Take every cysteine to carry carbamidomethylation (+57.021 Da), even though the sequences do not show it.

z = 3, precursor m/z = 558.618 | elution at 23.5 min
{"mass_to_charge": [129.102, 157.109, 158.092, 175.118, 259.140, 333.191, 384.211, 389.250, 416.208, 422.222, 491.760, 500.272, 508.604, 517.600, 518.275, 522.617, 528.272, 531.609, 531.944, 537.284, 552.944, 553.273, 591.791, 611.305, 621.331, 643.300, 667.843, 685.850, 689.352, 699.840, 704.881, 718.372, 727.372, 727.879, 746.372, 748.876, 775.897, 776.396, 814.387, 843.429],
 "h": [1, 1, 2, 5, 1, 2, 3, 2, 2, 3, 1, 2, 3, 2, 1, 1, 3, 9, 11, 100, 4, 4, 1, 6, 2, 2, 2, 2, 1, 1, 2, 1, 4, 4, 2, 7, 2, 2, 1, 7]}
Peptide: RM(+15.99)ELERPGGNEITR
Estimated confidence: almost certain, 99%
Also possible: nothing close
Mods: oxidation on M2
Calculated monoisotopic mass: 1672.8315 Da
Explained intensity: 67%
Bond coverage: 9 of 13
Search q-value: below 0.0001
Species: Homo sapiens
Neutral mass: 1672.832 Da
Specificity: one end was not made by the enzyme
Peak annotations: [(157.11, "y1-H2O"), (158.09, "y1-NH3"), (175.12, "y1"), (259.14, "y2-NH3"), (389.25, "y3"), (416.21, "b6²⁺"), (422.22, "y8²⁺"), (491.76, "y9-NH3²⁺"), (500.27, "y9²⁺"), (537.28, "precursor-CH4SO³⁺"), (552.94, "precursor-NH3³⁺"), (621.33, "y11²⁺"), (643.30, "b11²⁺"), (685.85, "y12²⁺"), (689.35, "y6"), (699.84, "b12²⁺"), (746.37, "y7"), (814.39, "b6-NH3"), (843.43, "y8")]

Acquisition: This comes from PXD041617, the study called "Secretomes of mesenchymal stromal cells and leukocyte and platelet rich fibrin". Organism of origin: Homo sapiens. Conditions of this sample: material: L-PRF conditioned medium; extract: conditioned medium, 3 kDa ultrafiltration. Peptides were generated by digestion with trypsin. Fragmentation: HCD; instrument: LTQ Orbitrap Elite.